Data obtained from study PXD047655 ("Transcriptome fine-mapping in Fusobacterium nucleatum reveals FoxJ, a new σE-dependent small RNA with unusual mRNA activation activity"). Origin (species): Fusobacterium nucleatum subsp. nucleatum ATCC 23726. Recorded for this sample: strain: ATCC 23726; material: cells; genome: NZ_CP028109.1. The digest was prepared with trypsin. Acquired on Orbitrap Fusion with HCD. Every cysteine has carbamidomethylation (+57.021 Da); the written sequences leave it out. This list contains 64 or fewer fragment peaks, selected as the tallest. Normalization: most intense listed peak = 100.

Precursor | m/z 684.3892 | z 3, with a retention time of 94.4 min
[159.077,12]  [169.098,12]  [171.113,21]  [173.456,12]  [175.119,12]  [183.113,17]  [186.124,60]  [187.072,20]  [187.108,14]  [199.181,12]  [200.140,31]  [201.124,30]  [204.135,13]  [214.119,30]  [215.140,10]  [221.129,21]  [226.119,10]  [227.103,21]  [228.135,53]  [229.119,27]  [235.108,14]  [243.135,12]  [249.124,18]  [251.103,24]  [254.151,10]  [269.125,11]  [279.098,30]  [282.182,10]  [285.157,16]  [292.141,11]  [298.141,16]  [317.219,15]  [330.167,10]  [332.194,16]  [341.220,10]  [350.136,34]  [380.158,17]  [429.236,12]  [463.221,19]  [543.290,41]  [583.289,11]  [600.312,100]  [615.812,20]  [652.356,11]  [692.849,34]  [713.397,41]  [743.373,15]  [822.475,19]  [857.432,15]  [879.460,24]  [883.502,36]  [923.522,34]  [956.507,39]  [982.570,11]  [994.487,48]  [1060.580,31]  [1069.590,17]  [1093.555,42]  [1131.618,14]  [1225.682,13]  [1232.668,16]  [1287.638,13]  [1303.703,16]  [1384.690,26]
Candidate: VSLEVNKGEIVGLLGPNGAGK - 99%
Mods: none; Precursor mass error: +1.7 ppm; Cleavages seen: 11 of 20; Protein: ABC transporter, ATP-binding protein (HMPREF0397_0631, D5RBP6); Protein's organism: Fusobacterium nucleatum; Residues whose order the peaks leave open: V1-S2, L3-E4, V5-E9, P16-N17, G18-A19, G20-K21
Assignments: 169.098 -> b2-18 | 186.124 -> y2-18 | 187.108 -> b2 | 204.135 -> y2 | 269.125 -> internal GPN | 282.182 -> b3-18 | 330.167 -> internal SLE | 332.194 -> y4 | 429.236 -> b4 | 543.290 -> y6 | 583.289 -> y7-17 | 600.312 -> y7 | 713.397 -> y8 | 883.502 -> y10 | 956.507 -> b9 | 982.570 -> y11 | 1069.590 -> b10 | 1225.682 -> b12
Looks chimeric with: INIIDTPGHVDFTVEVER (3+), giving 175.119 -> y1 | 228.135 -> b2 | 341.220 -> b3 | 879.460 -> y7 | 994.487 -> y8 | 1060.580 -> b10 | 1093.555 -> y9 | 1287.638 -> y11 | 1384.690 -> y12